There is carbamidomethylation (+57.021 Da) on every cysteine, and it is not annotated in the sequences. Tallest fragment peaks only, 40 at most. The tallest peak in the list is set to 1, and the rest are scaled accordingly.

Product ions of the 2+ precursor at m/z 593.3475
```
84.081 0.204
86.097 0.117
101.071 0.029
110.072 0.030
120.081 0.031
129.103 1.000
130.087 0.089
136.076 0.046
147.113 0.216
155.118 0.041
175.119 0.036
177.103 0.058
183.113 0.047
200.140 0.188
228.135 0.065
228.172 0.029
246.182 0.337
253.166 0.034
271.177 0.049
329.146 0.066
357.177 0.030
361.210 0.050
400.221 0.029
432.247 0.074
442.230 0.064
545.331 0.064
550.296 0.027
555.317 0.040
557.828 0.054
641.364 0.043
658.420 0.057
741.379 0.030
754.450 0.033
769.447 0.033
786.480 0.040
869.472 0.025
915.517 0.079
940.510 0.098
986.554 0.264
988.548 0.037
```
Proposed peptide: AKAEQLLADVK (prob. 99%)
Precursor mass error: +3.3 ppm
Matched intensity: 87%
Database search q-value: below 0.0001
Precursor neutral mass: 1184.680 Da
Order taken from the database: none
Ions assigned: 84.081 imm K-NH3, 86.097 imm L/I, 101.071 imm Q, 129.103 y1-H2O, 130.087 y1-NH3, 147.113 y1, 183.113 b2-NH3, 200.140 b2, 228.172 y2-H2O, 246.182 y2, 253.166 b3-H2O, 271.177 b3, 329.146 int. AEQ, 361.210 y3, 400.221 b4, 432.247 y4, 442.230 int. AEQL, 545.331 y5, 557.828 y10^2, 641.364 b6, 658.420 y6, 754.450 b7, 769.447 y7-NH3, 786.480 y7, 915.517 y8, 940.510 b9, 986.554 y9

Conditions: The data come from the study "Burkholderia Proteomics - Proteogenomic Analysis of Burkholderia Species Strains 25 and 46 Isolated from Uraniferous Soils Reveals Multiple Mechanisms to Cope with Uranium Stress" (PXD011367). The sample comes from Burkholderia sp. H5.7(2011). Conditions of this sample: strain: SRS-46; genome: SAMN08567954; material: cells; treatment: untreated (no uranium); dose: 0 µM uranium; time: 1 day; medium: 4 M medium with 0.04% yeast extract. The peptides result from digestion with trypsin. The mass spectrometer was Q Exactive.